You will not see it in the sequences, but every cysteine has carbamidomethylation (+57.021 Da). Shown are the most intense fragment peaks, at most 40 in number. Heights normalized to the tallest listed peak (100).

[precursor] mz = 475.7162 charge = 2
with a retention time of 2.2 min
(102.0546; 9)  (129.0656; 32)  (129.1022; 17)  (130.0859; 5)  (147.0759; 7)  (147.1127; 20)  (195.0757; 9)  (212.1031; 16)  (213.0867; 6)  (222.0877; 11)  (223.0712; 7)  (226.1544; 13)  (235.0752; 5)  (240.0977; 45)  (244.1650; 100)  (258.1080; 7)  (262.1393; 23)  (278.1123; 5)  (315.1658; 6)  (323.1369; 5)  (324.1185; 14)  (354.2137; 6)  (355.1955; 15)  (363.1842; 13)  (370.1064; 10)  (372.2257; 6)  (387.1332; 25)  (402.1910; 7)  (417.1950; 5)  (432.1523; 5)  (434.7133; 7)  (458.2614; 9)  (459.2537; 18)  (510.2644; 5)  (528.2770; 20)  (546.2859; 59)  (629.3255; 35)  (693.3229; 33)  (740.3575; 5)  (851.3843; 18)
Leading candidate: EQM[Oxidation]SSQPK
ID confidence: 0.99
Formula: C37H63N11O16S
Calculated mass: 949.4175 Da
Error: +0.4 ppm
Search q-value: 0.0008
Measured neutral mass: 949.418 Da
Peak assignments:
102.0546: a1
129.1022: y1-H2O
130.0859: y1-NH3
147.1127: y1
226.1544: y2-H2O
235.0752: internal M[Oxidation]S
240.0977: b2-H2O
244.1650: y2
258.1080: b2
354.2137: y3-H2O
355.1955: y3-NH3
372.2257: y3
387.1332: b3-H2O
402.1910: y7-H2O(2+)
459.2537: y4
528.2770: y5-H2O
546.2859: y5
629.3255: y6-CH4SO
693.3229: y6

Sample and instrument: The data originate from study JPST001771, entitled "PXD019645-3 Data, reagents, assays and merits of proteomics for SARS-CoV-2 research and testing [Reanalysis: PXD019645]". The sample: material: cells. The peptides come from proteins digested with trypsin. Instrument = Orbitrap Fusion Lumos.